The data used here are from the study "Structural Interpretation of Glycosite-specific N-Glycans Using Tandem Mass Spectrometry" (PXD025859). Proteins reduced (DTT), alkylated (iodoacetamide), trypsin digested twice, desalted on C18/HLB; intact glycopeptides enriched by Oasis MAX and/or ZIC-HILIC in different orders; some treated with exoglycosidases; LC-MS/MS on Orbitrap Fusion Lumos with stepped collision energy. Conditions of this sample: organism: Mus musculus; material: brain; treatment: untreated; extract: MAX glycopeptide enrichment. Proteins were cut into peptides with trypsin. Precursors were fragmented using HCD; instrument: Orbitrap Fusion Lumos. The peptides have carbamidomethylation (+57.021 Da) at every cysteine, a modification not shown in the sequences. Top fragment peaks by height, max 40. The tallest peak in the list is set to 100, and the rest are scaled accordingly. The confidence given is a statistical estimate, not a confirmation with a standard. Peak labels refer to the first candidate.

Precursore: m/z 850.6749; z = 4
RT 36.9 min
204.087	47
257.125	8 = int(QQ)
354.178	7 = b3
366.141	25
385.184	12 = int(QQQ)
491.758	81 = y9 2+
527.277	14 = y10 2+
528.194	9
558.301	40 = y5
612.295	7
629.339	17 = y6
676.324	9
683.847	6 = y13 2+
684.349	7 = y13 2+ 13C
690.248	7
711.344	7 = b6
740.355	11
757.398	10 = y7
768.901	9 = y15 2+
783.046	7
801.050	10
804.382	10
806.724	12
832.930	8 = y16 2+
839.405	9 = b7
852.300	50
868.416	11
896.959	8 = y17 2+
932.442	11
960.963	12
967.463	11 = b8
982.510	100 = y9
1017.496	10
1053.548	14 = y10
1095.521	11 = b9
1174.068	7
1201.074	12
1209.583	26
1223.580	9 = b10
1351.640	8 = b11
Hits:
1. QPQTQQQQQQQQQQQGLGQQAPQQAPSQAR (0.65)
2. PQQTQQQQQQQQQQQGLGQQAPQQAPSQAR (0.35)